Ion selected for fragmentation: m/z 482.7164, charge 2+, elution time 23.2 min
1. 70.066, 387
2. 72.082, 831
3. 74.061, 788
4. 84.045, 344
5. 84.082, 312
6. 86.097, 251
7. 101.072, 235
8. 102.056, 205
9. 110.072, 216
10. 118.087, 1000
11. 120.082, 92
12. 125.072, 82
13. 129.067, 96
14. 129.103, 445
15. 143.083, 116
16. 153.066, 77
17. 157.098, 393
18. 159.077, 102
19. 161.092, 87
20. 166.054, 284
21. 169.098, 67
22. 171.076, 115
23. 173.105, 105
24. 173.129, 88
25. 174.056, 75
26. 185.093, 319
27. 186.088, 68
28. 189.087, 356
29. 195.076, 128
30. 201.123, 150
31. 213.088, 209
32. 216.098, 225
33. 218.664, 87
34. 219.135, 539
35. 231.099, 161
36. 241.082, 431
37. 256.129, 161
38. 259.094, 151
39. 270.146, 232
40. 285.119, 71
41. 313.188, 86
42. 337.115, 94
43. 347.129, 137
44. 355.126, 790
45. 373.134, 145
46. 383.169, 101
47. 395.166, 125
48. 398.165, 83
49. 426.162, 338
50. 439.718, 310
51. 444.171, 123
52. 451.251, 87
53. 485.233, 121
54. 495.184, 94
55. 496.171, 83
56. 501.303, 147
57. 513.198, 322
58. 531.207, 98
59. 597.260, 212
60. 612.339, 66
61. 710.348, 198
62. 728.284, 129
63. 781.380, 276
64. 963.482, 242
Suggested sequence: EENASQSTV - 99%
Formula: C37H61N11O19; Monoisotopic mass: 963.4145 Da; Error: +3.9 ppm; Matched intensity: 47%; Protein match: Interleukin enhancer-binding factor 2 (ILF2, Q12905); Location: 212-220; Neutral mass: 963.418 Da; Residues whose order the peaks leave open: Q6-S7
Annotated peaks:
ion	m/z
y1	118.09
immonium V	72.08
b3-H2O	355.13
immonium T	74.06
y2	219.14
b2-H2O	241.08
immonium E-H2O	84.05
b4-H2O	426.16
b5-H2O	513.20
immonium Q	101.07
a1	102.06
a2	231.10
b2	259.09
y2-H2O	201.12
b3	373.13
b7-H2O	728.28
b4	444.17
b5	531.21
Likely co-fragmented peptide: SPAIKDSTM[+15.9949]/2 at m/z 483.24, with y1 166.05, b2 185.09, b3 256.13, y5 597.26, b6 612.34, y7 781.38

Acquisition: The sample was obtained from Homo sapiens. Sample details: extract: MHC class I immunoprecipitated peptides. The experiment did not involve protease digestion of the sample. Run on orbitrap.